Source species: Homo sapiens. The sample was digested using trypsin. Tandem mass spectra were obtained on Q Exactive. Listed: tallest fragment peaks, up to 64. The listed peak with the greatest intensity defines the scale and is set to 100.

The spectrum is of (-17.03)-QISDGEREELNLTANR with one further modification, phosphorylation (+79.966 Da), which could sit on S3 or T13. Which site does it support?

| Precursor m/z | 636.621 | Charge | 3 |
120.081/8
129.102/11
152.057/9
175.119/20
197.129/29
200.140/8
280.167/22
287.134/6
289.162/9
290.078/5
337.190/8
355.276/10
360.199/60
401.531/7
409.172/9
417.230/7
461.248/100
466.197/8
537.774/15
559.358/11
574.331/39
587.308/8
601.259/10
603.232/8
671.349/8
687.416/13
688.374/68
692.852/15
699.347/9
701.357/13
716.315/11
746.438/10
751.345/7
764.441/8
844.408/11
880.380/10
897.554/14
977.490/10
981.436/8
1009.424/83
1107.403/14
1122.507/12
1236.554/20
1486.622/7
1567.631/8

Agreement with y(4) at 461.248, y(5) at 574.331 and y(6) at 688.374 is found for S3 but not for T13. With the modification at S3, the peptide reads (-17.03)-QIS(+79.97)DGEREELNLTANR.

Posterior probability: 0.99
Ions assigned: y(4) 461.248, b(9)-98 1009.424, y(6) 688.374, y(3) 360.199, y(5) 574.331, a(2) 197.129, b(11)-98 1236.554, y(1) 175.119, y(12)-17^2 692.852, b(9) 1107.403, y(12)^2 701.357, b(10)-98 1122.507, b(8)-98 880.380, y(2) 289.162, b(4)-98 409.172, y(6)-17 671.349, b(5)-98 466.197, b(7)-98 751.345, internal-TAN 287.134